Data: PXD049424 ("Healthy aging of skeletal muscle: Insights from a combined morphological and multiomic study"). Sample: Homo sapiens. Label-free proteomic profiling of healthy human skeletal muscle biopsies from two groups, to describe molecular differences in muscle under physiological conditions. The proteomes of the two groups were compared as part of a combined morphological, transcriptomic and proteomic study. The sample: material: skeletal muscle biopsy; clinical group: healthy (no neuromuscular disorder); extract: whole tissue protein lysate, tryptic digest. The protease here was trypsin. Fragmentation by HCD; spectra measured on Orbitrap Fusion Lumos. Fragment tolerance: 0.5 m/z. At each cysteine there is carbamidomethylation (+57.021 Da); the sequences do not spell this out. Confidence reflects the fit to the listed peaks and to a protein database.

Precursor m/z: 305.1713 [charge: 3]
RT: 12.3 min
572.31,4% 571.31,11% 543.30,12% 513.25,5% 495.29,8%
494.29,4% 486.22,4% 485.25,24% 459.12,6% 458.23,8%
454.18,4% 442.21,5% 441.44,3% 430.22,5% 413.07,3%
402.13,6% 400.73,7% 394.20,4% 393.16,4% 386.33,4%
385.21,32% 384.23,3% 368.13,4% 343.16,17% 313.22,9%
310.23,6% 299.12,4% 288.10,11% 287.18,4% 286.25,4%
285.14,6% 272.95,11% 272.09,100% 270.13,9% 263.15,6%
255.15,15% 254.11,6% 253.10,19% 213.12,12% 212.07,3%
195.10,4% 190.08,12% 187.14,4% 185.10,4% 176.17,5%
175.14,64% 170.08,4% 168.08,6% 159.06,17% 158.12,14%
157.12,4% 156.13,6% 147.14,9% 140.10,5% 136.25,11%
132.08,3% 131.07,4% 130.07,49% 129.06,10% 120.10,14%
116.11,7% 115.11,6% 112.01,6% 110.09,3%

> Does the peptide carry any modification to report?
No modifications to list.

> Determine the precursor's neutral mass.
Evaluating 3 × (m/z − 1.00728) gives 912.492 Da.

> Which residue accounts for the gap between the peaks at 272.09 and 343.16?
It works out to 71.07, which fits alanine (A) (residue mass 71.04).

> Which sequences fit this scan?
LRDWAPR - 99%

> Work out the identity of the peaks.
[(158.12, "y1-NH3"), (159.06, "W immonium"), (175.14, "y1"), (253.10, "b2-NH3"), (255.15, "y2-NH3"), (270.13, "b2"), (272.09, "y2"), (343.16, "y3"), (368.13, "b3-NH3"), (385.21, "b3"), (386.33, "b3 iso1"), (400.73, "y6(2+)"), (571.31, "b4"), (572.31, "b4 iso1")]

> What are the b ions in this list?
b2, b3 and b4.

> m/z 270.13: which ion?
m/z 270.13 is b2: the first 2 residues (LR), charge 1+.